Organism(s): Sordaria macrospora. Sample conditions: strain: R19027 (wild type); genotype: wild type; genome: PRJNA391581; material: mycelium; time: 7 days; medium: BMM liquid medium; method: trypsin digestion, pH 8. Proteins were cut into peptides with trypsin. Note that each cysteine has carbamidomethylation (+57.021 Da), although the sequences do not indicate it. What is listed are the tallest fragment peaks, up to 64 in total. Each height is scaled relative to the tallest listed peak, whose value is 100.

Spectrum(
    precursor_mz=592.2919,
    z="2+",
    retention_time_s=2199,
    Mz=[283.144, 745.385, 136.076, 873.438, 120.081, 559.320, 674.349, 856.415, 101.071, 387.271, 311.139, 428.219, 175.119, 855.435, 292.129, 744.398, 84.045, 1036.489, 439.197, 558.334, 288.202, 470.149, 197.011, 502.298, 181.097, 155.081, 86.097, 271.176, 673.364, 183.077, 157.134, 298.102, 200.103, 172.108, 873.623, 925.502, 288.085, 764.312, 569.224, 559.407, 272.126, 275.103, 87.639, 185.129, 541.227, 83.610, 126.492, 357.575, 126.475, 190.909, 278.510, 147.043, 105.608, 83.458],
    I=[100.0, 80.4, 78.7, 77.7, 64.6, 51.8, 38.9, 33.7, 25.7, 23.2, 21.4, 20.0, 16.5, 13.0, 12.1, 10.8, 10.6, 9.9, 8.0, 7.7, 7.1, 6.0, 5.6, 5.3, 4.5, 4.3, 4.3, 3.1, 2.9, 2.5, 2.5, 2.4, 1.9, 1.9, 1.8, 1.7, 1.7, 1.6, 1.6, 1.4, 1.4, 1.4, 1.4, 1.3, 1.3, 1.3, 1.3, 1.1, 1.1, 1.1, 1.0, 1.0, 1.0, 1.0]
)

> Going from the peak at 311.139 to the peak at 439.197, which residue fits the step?
Taking the difference yields 128.058, in agreement with glutamine (Q), residue mass 128.059.

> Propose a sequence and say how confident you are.
FYQADGN(deam)VLR
Posterior probability: 99%
Alternative assignments: nothing close

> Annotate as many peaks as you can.
283.14 = a2, 745.39 = y7, 136.08 = imm. Y, 873.44 = y8, 120.08 = imm. F, 559.32 = y5, 674.35 = y6, 856.42 = y8-NH3, 101.07 = imm. Q, 387.27 = y3, 311.14 = b2, 428.22 = y8-H2O^2, 175.12 = y1, 855.44 = y8-H2O, 292.13 = internal YQ, 84.05 = imm. Q-NH3, 439.20 = b3, 288.20 = y2, 502.30 = y4, 86.10 = imm. L/I, 271.18 = y2-NH3, 200.10 = internal QA, 172.11 = internal QA-CO, 288.09 = internal DGN(deam), 272.13 = internal GN(deam)V

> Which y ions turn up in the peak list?
y1, y2, y3, y4, y5, y6, y7 and y8.